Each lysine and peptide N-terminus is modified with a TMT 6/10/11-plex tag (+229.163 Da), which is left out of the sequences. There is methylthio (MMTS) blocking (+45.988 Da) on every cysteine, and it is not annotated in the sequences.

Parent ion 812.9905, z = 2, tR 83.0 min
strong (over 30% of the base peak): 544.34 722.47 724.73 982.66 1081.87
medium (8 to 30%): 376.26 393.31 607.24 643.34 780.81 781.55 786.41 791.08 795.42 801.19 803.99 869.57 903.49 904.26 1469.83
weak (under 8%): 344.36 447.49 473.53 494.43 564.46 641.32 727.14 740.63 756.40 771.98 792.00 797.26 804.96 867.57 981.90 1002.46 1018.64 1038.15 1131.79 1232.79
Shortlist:
- YTLDFLVPAK: almost certain, 99%
PTMs: only the fixed ones
Molecular formula: C73[13C]8H127N13[15N]2O19
Calculated monoisotopic mass: 1623.9642 Da
Error: +1.4 ppm
Share of listed intensity explained: 67%
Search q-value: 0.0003
Species: Homo sapiens
Order not fixed by the main ion series: none
Interpreted peaks:
376.26 y1
393.31 b1
447.49 y2
494.43 b2
544.34 y3
607.24 b3
643.34 y4
722.47 b4
756.40 y5
803.99 precursor-H2O²⁺
869.57 b5
903.49 y6
982.66 b6
1018.64 y7
1081.87 b7
1131.79 y8
1232.79 y9

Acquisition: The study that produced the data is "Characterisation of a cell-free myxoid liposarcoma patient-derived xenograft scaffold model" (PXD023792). Origin (species): Homo sapiens. Sample conditions: material: decellularised tumour scaffold; clinical group: myxoid liposarcoma. The protein sample was treated with trypsin for digestion. Note that the data were acquired on Orbitrap Fusion with CID fragmentation. The fragment scans are low resolution (about ±0.5 m/z).